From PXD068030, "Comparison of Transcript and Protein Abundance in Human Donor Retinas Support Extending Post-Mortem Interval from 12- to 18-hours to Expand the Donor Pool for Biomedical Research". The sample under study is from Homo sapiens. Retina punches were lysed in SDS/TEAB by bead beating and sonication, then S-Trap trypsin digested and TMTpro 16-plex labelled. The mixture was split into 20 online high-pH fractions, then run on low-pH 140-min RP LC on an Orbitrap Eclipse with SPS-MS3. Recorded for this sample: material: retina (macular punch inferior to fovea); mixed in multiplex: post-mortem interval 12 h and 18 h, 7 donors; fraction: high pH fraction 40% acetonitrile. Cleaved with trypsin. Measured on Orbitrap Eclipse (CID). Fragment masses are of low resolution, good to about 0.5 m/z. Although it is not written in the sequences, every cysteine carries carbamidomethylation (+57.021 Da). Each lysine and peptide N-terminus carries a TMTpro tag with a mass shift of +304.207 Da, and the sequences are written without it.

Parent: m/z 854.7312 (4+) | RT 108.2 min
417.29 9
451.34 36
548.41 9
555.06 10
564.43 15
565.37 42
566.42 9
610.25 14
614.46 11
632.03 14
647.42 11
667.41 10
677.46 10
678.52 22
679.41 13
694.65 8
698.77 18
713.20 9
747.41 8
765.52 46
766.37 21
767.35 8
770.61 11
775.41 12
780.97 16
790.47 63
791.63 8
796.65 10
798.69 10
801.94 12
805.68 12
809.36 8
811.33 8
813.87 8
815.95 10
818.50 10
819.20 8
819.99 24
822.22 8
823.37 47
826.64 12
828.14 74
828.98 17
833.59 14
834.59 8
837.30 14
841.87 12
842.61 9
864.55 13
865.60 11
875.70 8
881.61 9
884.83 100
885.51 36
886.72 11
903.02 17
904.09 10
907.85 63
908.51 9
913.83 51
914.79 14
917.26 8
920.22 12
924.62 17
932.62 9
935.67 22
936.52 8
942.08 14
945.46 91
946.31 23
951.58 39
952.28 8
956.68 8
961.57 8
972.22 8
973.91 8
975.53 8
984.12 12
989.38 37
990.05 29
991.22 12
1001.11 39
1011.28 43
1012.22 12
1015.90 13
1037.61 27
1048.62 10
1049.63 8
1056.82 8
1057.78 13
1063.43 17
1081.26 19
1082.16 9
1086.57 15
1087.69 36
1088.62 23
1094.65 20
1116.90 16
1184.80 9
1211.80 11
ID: AEAAWQFFMSDKPLHLAVSLNK (prob. 99%)
Modified residues: only the fixed ones | Theoretical neutral mass: 3414.8944 Da | Mass error: +0.4 ppm | Explained intensity: 38% | Protein match: S-arrestin (SAG, P10523) | Organism: Homo sapiens | Observed mass: 3414.896 Da
Fragment ions: 451.34 y1; 548.41 a3 or y2-NH3; 565.37 y2; 566.42 y2 iso1; 647.42 b4; 678.52 y3; 765.52 y4; 766.37 y4 iso1; 790.47 b15+++; 828.14 b16+++; 864.55 y5; 884.83 b18+++; 913.83 b19+++; 935.67 y6; 936.52 y6 iso1; 951.58 b20+++; 961.57 b6; 972.22 y12++; 989.38 b21+++; 1011.28 b12++; 1015.90 y13++; 1048.62 y7; 1049.63 y7 iso1; 1081.26 y14++; 1184.80 b15++